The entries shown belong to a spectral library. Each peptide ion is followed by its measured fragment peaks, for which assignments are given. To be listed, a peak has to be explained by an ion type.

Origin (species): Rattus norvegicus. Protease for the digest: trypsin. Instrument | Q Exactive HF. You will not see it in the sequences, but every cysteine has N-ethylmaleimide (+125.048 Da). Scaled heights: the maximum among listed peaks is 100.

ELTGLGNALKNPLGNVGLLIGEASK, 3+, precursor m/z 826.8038
215.139 52 a2
225.122 8 b2-H2O
234.144 14 y2
243.108 11 internal GNA
243.134 24 b2
305.182 19 y3
326.170 15 b3-H2O
356.190 11 internal LGNA
383.192 29 b4-H2O
401.203 15 b4
434.223 8 y4
486.293 10 a5
491.245 59 y5
496.273 13 b5-H2O
514.284 10 b5
604.329 40 y6
717.413 36 y7
738.379 18 b8-H2O
830.501 17 y8
851.460 13 b9-H2O
887.519 100 y9
983.058 11 y20²⁺
983.562 15 y20²⁺ isotope
986.588 18 y10
1068.115 10 y22²⁺
1093.600 18 b11-H2O
1100.630 14 y11
1111.608 20 b11
1157.651 53 y12
1367.790 32 y14
1481.834 16 y15
Confidence in the match: almost certain, 99%

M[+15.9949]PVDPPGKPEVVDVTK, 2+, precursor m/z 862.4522
129.103 43 y1-H2O
147.112 22 y1
181.096 10 b2-CH4SO
245.095 28 b2
248.159 22 y2
312.156 12 internal PVD
344.163 21 b3
347.225 11 y3
380.228 20 internal PPGK
395.194 45 b4-CH4SO
459.189 68 b4
633.357 95 y12²⁺
853.442 11 precursor-H2O²⁺
886.486 38 y8
1168.663 18 y11
1265.711 100 y12
Confidence in the match: almost certain, 99%